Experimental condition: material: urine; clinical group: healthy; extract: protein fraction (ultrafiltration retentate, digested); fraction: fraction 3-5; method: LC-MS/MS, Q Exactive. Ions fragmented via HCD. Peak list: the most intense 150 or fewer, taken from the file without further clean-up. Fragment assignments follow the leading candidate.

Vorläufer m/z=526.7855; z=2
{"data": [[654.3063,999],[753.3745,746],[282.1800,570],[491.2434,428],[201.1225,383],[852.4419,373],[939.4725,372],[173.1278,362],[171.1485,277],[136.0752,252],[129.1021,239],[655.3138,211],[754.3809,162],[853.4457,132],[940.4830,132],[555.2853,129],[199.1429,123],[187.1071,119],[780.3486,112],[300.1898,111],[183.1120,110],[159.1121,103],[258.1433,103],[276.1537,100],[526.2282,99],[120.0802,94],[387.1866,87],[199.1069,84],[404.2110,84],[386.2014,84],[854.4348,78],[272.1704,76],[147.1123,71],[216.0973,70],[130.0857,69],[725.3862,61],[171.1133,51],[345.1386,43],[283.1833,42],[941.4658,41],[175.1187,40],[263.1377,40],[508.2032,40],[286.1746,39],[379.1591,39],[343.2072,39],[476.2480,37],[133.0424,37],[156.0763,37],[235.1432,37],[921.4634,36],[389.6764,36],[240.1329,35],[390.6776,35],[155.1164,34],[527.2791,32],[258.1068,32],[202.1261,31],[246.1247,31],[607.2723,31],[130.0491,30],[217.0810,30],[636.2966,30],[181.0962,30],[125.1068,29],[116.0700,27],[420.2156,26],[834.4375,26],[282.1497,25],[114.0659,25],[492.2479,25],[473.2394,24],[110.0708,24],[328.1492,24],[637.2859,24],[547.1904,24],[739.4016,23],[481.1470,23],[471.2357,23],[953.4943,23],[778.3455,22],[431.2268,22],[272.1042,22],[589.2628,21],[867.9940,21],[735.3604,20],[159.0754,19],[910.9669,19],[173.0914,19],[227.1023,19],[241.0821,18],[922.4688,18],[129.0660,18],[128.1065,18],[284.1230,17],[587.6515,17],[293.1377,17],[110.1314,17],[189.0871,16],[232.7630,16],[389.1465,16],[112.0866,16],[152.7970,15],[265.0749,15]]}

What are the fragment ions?
m/z 147.1123: y_1
m/z 276.1537: y_2
m/z 404.2110: y_3
m/z 491.2434: y_4
m/z 246.1247: y_4^2+
m/z 654.3063: y_5
m/z 753.3745: y_6
m/z 852.4419: y_7
m/z 939.4725: y_8
m/z 201.1225: b_2
m/z 300.1898: b_3
m/z 129.1021: y_1-H2O
m/z 130.0857: y_1-NH3
m/z 258.1433: y_2-H2O
m/z 386.2014: y_3-H2O
m/z 387.1866: y_3-NH3
m/z 636.2966: y_5-H2O
m/z 637.2859: y_5-NH3
m/z 735.3604: y_6-H2O
m/z 834.4375: y_7-H2O
m/z 921.4634: y_8-H2O
m/z 183.1120: b_2-H2O
m/z 282.1800: b_3-H2O
m/z 173.1278: a_2
m/z 159.1121: int. SV-CO
m/z 171.1485: int. VV-CO
m/z 187.1071: int. SV
m/z 199.1429: int. VV
m/z 216.0973: int. SQ
m/z 235.1432: int. VY-CO
m/z 258.1068: int. QE
m/z 263.1377: int. VY
m/z 286.1746: int. SVV
m/z 345.1386: int. SQE
m/z 379.1591: int. YSQ
m/z 508.2032: int. YSQE
m/z 136.0752: immonium Y
m/z 202.1261: b_2 isotope
m/z 283.1833: b_3-H2O isotope
m/z 492.2479: y_4 isotope
m/z 655.3138: y_5 isotope
m/z 754.3809: y_6 isotope
m/z 853.4457: y_7 isotope
m/z 922.4688: y_8-H2O isotope
m/z 940.4830: y_8 isotope

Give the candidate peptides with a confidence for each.
1. LSVVYSQEK, 0.99